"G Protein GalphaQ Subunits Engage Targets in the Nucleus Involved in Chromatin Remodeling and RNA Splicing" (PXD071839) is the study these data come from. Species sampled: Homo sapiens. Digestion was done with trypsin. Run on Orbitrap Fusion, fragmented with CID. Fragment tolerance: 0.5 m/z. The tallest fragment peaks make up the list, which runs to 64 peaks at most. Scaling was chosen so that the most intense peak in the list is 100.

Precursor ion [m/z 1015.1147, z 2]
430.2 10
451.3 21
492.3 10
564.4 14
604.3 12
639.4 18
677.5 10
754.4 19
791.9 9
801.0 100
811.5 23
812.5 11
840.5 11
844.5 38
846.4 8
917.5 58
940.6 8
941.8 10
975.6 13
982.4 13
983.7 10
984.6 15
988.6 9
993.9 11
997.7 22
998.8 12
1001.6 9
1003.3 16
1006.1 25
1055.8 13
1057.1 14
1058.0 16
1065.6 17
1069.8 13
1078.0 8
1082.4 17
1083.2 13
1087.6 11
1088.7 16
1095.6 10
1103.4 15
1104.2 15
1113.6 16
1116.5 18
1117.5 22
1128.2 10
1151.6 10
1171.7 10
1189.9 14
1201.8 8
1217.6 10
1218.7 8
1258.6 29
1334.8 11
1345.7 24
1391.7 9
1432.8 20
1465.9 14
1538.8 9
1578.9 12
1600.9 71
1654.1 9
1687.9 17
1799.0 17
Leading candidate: [TMTpro]-AVEIEELTYIIK[TMTpro] [0.90]
Modified residues: a TMTpro tag on the N-terminus and a TMTpro tag on K12
Backbone bonds with an ion: 9 of 11
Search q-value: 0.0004
Species: Homo sapiens
Order not shown by the fragments: V2-E3, I4-E5
Peak assignments:
mz,ion
451.3,y1+
564.4,y2+
604.3,b3+
677.5,y3+
840.5,y4+
846.4,b5+
941.8,y5+
975.6,b6+
1006.1,prec-H2O++
1088.7,b7+
1171.7,b8-H2O+
1334.8,b9-H2O+
1465.9,b10+
1578.9,b11+
1654.1,y11+